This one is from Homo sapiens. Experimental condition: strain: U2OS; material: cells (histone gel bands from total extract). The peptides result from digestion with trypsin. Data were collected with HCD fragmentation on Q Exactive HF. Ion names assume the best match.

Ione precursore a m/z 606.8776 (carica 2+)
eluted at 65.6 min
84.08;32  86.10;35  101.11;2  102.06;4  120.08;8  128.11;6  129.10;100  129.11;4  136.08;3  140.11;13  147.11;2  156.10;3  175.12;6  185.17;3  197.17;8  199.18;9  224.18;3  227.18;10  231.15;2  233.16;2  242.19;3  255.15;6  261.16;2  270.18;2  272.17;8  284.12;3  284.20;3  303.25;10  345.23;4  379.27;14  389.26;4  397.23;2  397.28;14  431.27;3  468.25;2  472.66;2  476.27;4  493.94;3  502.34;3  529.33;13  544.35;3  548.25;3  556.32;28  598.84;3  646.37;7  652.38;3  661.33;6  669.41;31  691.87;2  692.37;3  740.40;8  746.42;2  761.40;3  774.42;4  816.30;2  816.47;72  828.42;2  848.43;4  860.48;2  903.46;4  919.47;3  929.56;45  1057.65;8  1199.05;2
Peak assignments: nothing assigned
Best candidate: none found
Precursor neutral mass: 1211.741 Da